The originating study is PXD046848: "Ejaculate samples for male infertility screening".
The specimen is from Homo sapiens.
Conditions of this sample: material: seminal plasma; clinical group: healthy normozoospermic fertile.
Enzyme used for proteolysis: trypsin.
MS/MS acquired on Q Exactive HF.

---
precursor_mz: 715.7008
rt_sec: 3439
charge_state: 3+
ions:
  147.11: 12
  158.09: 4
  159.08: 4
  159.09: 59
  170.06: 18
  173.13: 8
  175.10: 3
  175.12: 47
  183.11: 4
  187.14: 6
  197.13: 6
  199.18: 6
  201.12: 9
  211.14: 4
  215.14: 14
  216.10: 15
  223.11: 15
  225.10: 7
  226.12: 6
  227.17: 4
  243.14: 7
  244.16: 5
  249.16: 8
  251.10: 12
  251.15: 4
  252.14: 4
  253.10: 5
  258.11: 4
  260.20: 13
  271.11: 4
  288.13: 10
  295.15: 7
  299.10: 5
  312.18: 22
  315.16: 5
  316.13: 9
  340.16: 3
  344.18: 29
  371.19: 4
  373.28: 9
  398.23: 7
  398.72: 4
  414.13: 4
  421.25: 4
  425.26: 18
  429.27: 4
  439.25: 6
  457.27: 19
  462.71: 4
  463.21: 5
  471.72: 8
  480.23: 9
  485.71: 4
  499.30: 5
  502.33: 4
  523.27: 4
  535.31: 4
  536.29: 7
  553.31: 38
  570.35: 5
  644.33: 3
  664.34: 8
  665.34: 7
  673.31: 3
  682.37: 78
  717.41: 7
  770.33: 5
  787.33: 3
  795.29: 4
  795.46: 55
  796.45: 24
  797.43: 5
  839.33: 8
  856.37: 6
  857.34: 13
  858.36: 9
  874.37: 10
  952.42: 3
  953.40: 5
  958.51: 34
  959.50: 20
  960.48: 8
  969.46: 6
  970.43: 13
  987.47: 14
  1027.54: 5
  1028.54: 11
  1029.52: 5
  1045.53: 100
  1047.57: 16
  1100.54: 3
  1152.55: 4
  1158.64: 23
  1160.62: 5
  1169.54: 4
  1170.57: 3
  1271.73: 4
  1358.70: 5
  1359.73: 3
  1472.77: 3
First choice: WEDNKNSLISYLEQIHR (confidence 99%)
Mods: none | Formula: C95H145N27O30 | Theoretical neutral mass: 2144.0651 Da | Intensity explained: 64% | Bonds covered: 13 of 16 | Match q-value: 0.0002 | Protein: Carboxypeptidase E (CPE, P16870) | Cleavage: one end was not made by the enzyme
Fragment matches:
- y1, 175.12
- y2, 312.18
- y3, 425.26
- y4, 553.31
- y5, 682.37
- y6, 795.46
- y6^2, 398.23
- y7, 958.51
- y8, 1045.53
- y8^2, 523.27
- y9, 1158.64
- y10, 1271.73
- y12, 1472.77
- b2, 316.13
- b6, 787.33
- b7, 874.37
- b8, 987.47
- b9, 1100.54
- y1-NH3, 158.09
- y2-NH3, 295.15
- y4-H2O, 535.31
- y4-NH3, 536.29
- y5-H2O, 664.34
- y5-NH3, 665.34
- y8-H2O, 1027.54
- b6-NH3, 770.33
- b7-H2O, 856.37
- b7-NH3, 857.34
- b8-H2O, 969.46
- b8-NH3, 970.43
- b8-NH3^2, 485.71
- b10-H2O, 1169.54
- a2, 288.13
- int. SL-CO, 173.13
- int. SL-H2O, 183.11
- int. LI-CO, 199.18
- int. SL, 201.12
- int. LE-CO, 215.14
- int. SY-CO, 223.11
- int. LI, 227.17
- int. LE, 243.14
- int. SY, 251.10
- int. IH, 251.15
- int. EQ, 258.11
- int. NSL, 315.16
- int. LEQ, 371.19
- Imm-W, 159.09